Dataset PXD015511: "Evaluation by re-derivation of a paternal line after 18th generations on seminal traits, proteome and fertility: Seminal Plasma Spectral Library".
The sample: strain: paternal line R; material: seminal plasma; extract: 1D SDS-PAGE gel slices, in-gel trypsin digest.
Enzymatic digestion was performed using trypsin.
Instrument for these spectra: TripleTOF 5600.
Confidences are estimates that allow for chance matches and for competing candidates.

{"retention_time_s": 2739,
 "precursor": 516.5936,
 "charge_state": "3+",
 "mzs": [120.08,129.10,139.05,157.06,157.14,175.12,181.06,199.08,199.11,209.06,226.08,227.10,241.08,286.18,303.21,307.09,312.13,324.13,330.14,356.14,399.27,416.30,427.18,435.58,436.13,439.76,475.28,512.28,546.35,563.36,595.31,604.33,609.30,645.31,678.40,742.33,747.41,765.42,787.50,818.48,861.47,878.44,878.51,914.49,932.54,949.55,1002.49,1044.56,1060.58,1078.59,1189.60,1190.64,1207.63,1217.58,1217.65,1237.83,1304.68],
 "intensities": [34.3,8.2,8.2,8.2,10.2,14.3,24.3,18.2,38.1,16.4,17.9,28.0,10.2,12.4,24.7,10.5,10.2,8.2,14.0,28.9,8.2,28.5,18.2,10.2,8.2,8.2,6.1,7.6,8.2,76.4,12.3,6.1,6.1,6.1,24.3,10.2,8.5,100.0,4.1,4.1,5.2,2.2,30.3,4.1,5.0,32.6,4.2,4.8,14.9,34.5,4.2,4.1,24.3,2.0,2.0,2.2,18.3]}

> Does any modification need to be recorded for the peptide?
Nope.

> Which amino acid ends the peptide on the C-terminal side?
Arginine [R].

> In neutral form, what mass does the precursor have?
First m/z − 1.00728, then × 3: 1546.759 Da.

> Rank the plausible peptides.
ENPEEALSDFLKR (prob. 99%)

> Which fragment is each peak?
765.42 is y6, 563.36 is y4, 199.11 is int. PE-CO, 1078.59 is y9, 120.08 is Imm-F, 949.55 is y8, 878.51 is y7, 356.14 is int. PEE, 416.30 is y3, 227.10 is int. PE, 303.21 is y2, 678.40 is y5, 1207.63 is y10, 1304.68 is y11, 427.18 is int. PEEA, 226.08 is b2-H2O, 1060.58 is y9-H2O, 175.12 is y1, 286.18 is y2-NH3, 595.31 is y10-H2O++, 747.41 is y6-H2O, 399.27 is y3-NH3, 439.76 is y7++, 475.28 is y8++, 604.33 is y10++, 861.47 is y7-NH3, 932.54 is y8-NH3, 1189.60 is y10-H2O